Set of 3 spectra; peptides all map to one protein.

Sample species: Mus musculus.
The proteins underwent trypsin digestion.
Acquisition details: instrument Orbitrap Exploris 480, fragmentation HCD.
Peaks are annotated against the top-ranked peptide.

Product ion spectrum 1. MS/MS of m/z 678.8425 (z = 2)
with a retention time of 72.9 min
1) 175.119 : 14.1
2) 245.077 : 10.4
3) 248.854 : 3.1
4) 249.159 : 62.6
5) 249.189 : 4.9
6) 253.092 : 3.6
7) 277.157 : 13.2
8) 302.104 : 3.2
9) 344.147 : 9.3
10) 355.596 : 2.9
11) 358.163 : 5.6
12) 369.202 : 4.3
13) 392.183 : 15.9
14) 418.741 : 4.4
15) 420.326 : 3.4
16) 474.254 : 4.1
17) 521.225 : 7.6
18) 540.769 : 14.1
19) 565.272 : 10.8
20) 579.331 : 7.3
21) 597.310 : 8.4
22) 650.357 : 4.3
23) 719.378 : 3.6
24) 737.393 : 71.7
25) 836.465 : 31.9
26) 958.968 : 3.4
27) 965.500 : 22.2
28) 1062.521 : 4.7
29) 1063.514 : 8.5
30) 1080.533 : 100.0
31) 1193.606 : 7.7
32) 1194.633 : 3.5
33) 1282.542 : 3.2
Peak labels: 175.119 (y1) | 579.331 (y4) | 737.393 (y6) | 369.202 (y6²⁺) | 836.465 (y7) | 418.741 (y7²⁺) | 965.500 (y8) | 1080.533 (y9) | 540.769 (y9²⁺) | 1193.606 (y10) | 597.310 (y10²⁺) | 277.157 (b2) | 392.183 (b3) | 521.225 (b4) | 719.378 (y6-H2O) | 474.254 (y8-H2O²⁺) | 1062.521 (y9-H2O) | 1063.514 (y9-NH3) | 249.159 (a2) | 245.077 (internal-DE) | 344.147 (internal-DEV) | 358.163 (internal-IDE)
Candidate: YIDEVGTFKER
Confidence: 99%

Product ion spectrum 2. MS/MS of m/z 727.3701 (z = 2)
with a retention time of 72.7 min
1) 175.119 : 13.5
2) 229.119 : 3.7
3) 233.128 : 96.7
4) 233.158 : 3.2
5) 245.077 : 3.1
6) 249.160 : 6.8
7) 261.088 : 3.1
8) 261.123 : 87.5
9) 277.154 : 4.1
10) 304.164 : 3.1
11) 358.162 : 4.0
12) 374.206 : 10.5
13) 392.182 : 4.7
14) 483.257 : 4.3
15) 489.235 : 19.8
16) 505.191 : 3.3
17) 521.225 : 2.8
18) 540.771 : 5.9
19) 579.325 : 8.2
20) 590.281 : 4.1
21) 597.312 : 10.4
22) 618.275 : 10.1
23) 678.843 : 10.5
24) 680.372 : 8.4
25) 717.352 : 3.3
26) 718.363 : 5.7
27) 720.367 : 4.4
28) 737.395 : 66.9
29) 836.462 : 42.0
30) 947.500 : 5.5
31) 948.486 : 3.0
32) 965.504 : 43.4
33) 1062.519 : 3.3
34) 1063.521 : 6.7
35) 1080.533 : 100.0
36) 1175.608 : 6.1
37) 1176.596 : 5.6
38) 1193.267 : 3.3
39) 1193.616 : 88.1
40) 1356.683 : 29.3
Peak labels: 175.119 (y1) | 304.164 (y2) | 579.325 (y4) | 680.372 (y5) | 737.395 (y6) | 836.462 (y7) | 965.504 (y8) | 483.257 (y8²⁺) | 1080.533 (y9) | 540.771 (y9²⁺) | 1193.616 (y10) | 597.312 (y10²⁺) | 1356.683 (y11) | 678.843 (y11²⁺) | 261.123 (b2) | 374.206 (b3) | 489.235 (b4) | 618.275 (b5) | 717.352 (b6) | 720.367 (y6-NH3) | 947.500 (y8-H2O) | 948.486 (y8-NH3) | 1062.519 (y9-H2O) | 1175.608 (y10-H2O) | 1176.596 (y10-NH3) | 233.128 (a2) | 590.281 (a5) | 718.363 (p-H2O²⁺) | 229.119 (internal-ID) | 245.077 (internal-DE) | 249.160 (internal-YI-CO) | 277.154 (internal-YI) | 358.162 (internal-IDE) | 392.182 (internal-YID) | 521.225 (internal-YIDE)
Candidate: PYIDEVGTFKER
Confidence: 99%

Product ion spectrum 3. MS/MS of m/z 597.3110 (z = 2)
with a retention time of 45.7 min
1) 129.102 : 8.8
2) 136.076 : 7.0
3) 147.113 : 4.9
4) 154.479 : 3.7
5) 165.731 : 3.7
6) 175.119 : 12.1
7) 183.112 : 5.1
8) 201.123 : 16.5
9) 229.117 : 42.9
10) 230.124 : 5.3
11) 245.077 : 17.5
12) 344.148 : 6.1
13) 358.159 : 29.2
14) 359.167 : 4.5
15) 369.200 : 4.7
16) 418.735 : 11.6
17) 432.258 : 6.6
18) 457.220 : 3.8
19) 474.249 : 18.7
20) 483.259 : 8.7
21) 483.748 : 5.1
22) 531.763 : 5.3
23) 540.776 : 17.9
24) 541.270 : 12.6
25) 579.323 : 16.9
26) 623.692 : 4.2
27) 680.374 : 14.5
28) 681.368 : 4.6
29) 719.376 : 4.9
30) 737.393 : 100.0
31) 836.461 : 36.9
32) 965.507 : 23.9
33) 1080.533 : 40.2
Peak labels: 175.119 (y1) | 432.258 (y3) | 579.323 (y4) | 680.374 (y5) | 737.393 (y6) | 369.200 (y6²⁺) | 836.461 (y7) | 418.735 (y7²⁺) | 965.507 (y8) | 483.259 (y8²⁺) | 1080.533 (y9) | 540.776 (y9²⁺) | 229.117 (b2) | 358.159 (b3) | 719.376 (y6-H2O) | 474.249 (y8-H2O²⁺) | 531.763 (y9-H2O²⁺) | 201.123 (a2) | 245.077 (internal-DE) | 344.148 (internal-DEV)
Candidate: IDEVGTFKER
Confidence: 99%

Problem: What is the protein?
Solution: Myelin protein P0 (Mpz, A0A5F8MPM4).

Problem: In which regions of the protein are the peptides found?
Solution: PYIDEVGTFKER (87-98), YIDEVGTFKER (88-98), IDEVGTFKER (89-98).

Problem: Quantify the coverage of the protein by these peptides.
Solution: The protein has 312 residues and they cover 12 of them (4%).